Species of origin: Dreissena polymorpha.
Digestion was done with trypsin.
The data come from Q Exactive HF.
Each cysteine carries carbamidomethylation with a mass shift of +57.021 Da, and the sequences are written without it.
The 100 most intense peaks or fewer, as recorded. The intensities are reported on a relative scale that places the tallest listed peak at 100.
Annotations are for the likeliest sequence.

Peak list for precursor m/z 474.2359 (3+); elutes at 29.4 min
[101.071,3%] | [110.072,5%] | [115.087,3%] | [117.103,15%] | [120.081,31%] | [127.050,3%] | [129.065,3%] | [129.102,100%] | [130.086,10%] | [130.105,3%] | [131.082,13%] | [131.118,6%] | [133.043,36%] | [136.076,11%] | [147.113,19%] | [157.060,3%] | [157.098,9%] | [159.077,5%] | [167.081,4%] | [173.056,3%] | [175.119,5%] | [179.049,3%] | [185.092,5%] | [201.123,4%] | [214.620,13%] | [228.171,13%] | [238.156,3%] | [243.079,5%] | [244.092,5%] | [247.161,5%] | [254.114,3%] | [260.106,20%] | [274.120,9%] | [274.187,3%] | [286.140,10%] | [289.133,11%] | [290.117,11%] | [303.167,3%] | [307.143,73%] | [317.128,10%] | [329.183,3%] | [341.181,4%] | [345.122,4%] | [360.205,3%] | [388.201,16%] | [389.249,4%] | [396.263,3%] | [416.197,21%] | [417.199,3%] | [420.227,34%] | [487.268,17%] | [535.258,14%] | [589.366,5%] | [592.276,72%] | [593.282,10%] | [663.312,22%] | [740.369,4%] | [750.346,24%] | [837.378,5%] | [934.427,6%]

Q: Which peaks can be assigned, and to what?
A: int. AG-CO 101.071; int. AG 129.065; y1-H2O 129.102; y1-NH3 130.086; y1-H2O 13C 130.105; int. SA-CO 131.082; imm. C(cam) 133.043; y1 147.113; int. PS-CO 157.098; int. SA 159.077; int. PS-H2O 167.081; int. GD 173.056; int. PS 185.092; b2 228.171; int. AGD 244.092; int. VC 260.106; int. LC 274.120; int. GDL 286.140; y2-H2O 289.133; y2-NH3 290.117; y2 307.143; int. CPS 345.122; int. KVC 388.201; y3 420.227; b4 487.268; y4 535.258; y5 592.276; y5 13C 593.282; y6 663.312; b7-H2O 740.369; y7 750.346; y8 837.378; y9 934.427

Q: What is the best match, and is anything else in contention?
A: VKVCPSSAGDLCK
Certainty: 99%

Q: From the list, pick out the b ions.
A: b2 and b4.

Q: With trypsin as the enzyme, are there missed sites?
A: 1 found, after K2.

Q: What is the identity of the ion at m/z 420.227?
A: It is y3 at m/z 420.227: the last 3 residues (LCK), charge 1+.